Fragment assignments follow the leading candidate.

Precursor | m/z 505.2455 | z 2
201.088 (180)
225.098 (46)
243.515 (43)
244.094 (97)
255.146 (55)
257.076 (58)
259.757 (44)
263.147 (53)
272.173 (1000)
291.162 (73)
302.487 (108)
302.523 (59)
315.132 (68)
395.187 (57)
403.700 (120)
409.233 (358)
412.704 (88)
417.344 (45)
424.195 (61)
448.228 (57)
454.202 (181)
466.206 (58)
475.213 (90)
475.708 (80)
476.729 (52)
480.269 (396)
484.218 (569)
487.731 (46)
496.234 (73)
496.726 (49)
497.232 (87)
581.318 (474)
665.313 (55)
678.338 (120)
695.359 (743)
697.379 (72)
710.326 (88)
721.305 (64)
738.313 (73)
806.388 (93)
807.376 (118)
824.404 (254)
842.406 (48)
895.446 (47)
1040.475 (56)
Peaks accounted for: 272.17 [y2], 695.36 [y6], 581.32 [y5], 480.27 [y4], 409.23 [y3], 824.40 [y7], 201.09 [internal AE], 403.70 [y7-H2O^2], 678.34 [y6-NH3], 807.38 [y7-NH3], 244.09 [internal EN], 806.39 [y7-H2O], 710.33 [a8], 412.70 [y7^2], 496.23 [precursor-H2O^2], 291.16 [y5^2], 738.31 [b8], 315.13 [b4], 424.20 [internal NTAH], 448.23 [y8^2], 255.15 [y2-NH3], 476.73 [y9^2], 496.73 [precursor-NH3^2], 895.45 [y8]
Candidate peptides:
1) GGAENTAHPR (prob. 99%)
Chemical formula: C40H64N16O15
Calculated monoisotopic mass: 1008.4737 Da
Share of listed intensity explained: 71%
Cleavages seen: 8 of 9
Organism: Homo sapiens
Order taken from the database: P9-R10

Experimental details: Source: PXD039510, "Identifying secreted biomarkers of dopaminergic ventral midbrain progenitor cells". Material from Homo sapiens was analysed. Recorded for this sample: method: label-free LC-MS/MS, Q Exactive HF-X. The sample was digested using trypsin. Fragmentation = HCD.